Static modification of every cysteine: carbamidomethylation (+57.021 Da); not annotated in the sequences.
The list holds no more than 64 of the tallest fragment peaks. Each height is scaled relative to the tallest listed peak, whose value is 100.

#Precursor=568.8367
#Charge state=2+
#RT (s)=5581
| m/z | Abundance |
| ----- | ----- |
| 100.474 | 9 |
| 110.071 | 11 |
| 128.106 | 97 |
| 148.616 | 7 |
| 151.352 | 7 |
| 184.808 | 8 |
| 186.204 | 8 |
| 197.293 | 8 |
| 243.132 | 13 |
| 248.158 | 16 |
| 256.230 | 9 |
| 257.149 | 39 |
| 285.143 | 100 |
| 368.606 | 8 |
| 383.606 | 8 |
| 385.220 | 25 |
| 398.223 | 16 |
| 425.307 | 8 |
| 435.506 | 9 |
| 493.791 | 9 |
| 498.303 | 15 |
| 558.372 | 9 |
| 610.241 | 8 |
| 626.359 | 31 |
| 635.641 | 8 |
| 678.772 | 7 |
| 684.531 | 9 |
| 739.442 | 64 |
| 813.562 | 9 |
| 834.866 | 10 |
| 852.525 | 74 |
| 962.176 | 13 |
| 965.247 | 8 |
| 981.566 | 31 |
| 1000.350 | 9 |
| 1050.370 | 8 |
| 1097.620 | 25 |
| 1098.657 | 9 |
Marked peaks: 248.16 (y2 +TK) | 385.22 (y3 +H) | 498.30 (y4 +I) | 626.36 (y5 +Q) | 739.44 (y6 +L) | 852.53 (y7 +I) | 981.57 (y8 +E) | 285.14 (b2 +(ac)-LE) | 398.22 (b3 +I) | 128.11 (a1) | 257.15 (a2) | 243.13 (int(EI)) | 110.07 (immonium H)
Best candidate: (ac)-LEILQIHTK [99%]
Calculated mass: 1135.6601 Da | Error: -1.1 ppm | Bonds covered: 7 of 8 | From protein: Transitional endoplasmic reticulum ATPase (VCP, P55072) | Protein's organism: Homo sapiens | Precursor neutral mass: 1135.659 Da | Residues whose order the peaks leave open: T8-K9

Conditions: Species of origin: Homo sapiens. Cleavage enzyme: trypsin. Fragmented by HCD.